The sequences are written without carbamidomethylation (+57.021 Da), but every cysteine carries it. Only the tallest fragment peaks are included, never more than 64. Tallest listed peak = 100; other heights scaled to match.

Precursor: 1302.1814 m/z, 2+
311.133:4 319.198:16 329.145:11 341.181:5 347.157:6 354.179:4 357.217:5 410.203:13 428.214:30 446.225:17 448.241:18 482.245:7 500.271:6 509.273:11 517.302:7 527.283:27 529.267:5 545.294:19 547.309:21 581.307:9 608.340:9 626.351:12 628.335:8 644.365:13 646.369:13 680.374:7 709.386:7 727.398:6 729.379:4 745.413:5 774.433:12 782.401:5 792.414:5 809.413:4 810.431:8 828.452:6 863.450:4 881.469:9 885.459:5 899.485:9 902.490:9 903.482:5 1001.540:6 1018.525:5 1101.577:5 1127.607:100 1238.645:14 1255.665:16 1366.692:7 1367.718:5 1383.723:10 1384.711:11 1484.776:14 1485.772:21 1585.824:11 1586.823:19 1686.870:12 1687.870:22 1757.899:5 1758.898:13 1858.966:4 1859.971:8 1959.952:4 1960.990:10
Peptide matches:
  STGTVVVTTATTTQQPQQQVVETAK (0.99)
Chemical formula: C109H187N31O42; Theoretical neutral mass: 2602.3450 Da; Precursor error: +1.3 ppm; Protein: Uncharacterized protein (KIW84_064789, A0A9D4WFA7); Precursor neutral mass: 2602.348 Da; Residues whose order the peaks leave open: S1-T4, P16-Q17, T23-K25
What each peak is: 1127.607 (y10), 428.214 (b5-H2O), 527.283 (b6-H2O), 1687.870 (y15 isotope), 547.309 (y5), 1485.772 (y13 isotope), 545.294 (b6), 1586.823 (y14 isotope), 448.241 (y4), 446.225 (b5), 319.198 (y3), 1255.665 (y11), 1238.645 (y11-NH3), 1484.776 (y13), 646.369 (y6), 644.365 (b7), 774.433 (y7), 626.351 (b7-H2O), 1686.870 (y15), 329.145 (b4-H2O), 1585.824 (y14), 1383.723 (y12), 899.485 (b10-H2O), 581.307 (int PQQQV), 902.490 (y8), 1859.971 (y17 isotope), 1366.692 (y12-NH3), 680.374 (int PQQQVV), 517.302 (a6), 347.157 (b4), 828.452 (b9-H2O), 727.398 (b8-H2O), 745.413 (b8), 885.459 (y8-NH3), 1101.577 (b12-H2O), 1757.899 (y16), 1858.966 (y17), 354.179 (int QQP)

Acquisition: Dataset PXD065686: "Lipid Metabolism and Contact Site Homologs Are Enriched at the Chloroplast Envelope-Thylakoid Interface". The sample analysed here came from Lathyrus oleraceus. Conditions of this sample: material: chloroplast membrane fraction; extract: sucrose gradient membrane fraction, in-gel tryptic digest. Digest: trypsin. MS used: Orbitrap Eclipse.